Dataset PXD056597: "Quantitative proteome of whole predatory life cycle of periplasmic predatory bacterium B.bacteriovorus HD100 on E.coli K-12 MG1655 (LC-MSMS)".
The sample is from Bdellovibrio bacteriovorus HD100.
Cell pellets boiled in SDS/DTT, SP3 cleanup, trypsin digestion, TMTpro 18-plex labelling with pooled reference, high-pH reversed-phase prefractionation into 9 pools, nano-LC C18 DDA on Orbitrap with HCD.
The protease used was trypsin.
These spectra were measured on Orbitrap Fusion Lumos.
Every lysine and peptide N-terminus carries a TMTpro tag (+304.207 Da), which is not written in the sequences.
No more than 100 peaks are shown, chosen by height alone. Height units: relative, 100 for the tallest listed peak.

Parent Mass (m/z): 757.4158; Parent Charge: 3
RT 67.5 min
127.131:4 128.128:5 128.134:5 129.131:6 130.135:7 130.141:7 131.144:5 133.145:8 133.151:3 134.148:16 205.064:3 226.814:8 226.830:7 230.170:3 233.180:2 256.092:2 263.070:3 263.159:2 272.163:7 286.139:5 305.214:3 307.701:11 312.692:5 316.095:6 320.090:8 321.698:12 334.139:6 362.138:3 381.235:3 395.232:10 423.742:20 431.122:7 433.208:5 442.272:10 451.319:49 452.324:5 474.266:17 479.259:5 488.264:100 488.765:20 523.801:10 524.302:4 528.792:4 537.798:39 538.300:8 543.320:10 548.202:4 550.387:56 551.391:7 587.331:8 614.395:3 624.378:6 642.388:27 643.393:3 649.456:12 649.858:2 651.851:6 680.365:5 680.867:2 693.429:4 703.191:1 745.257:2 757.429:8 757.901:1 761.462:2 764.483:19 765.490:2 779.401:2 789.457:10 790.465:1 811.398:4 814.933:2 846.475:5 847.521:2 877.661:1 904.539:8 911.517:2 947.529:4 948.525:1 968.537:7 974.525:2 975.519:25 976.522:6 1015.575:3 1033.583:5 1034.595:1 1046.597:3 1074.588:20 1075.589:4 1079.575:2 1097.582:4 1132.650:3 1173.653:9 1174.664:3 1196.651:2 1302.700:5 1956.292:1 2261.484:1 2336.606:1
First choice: HTVFGEVVEGM(ox)DVVK
P(correct): 99%
Next best: none in contention
Elemental formula: C89[13C]14H166N20[15N]4O30S
Error: -0.8 ppm
Explained intensity: 86%
Protein: Peptidyl-prolyl cis-trans isomerase (ppiA, Q6MRB4)
Species: Bdellovibrio bacteriovorus
Measured neutral mass: 2269.226 Da
Residues whose order the peaks leave open: none
Peaks accounted for:
  451.32 y1
  550.39 y2
  649.46 y3
  764.48 y4
  911.52 y5
  968.54 y6
  1097.58 y7
  1196.65 y8
  814.93 y12^2+
  442.27 b1
  543.32 b2
  272.16 b2^2+
  642.39 b3
  321.70 b3^2+
  789.46 b4
  395.23 b4^2+
  846.48 b5
  423.74 b5^2+
  975.52 b6
  488.26 b6^2+
  1074.59 b7
  537.80 b7^2+
  1173.65 b8
  587.33 b8^2+
  1302.70 b9
  651.85 b9^2+
  680.37 b10^2+
  811.40 b12^2+
  847.52 y5-CH4SO
  904.54 y6-CH4SO
  1033.58 y7-CH4SO
  1079.58 y7-H2O
  1132.65 y8-CH4SO
  263.16 b2-H2O^2+
  624.38 b3-H2O
  312.69 b3-H2O^2+
  479.26 b6-H2O^2+
  528.79 b7-H2O^2+
  614.40 a3
  761.46 a4
  947.53 a6
  1046.60 a7
  205.06 internal GM(ox)
  263.07 internal M(ox)D
  286.14 internal GEV
  320.09 internal GM(ox)D
  334.14 internal FGE
  362.14 internal M(ox)DV
  433.21 internal VFGE
  305.21 intact tag
  127.13 reporter ion
  128.13 reporter ion
  128.13 reporter ion
  129.13 reporter ion
  130.14 reporter ion
  130.14 reporter ion
  131.14 reporter ion
  133.15 reporter ion
  133.15 reporter ion
  134.15 reporter ion
  452.32 y1 isotope
  488.77 b6^2+ isotope
  538.30 b7^2+ isotope
  551.39 y2 isotope
  643.39 b3 isotope
  680.87 b10^2+ isotope
  765.49 y4 isotope
  790.47 b4 isotope
  948.53 a6 isotope
  976.52 b6 isotope
  1034.60 y7-CH4SO isotope
  1075.59 b7 isotope
  1174.66 b8 isotope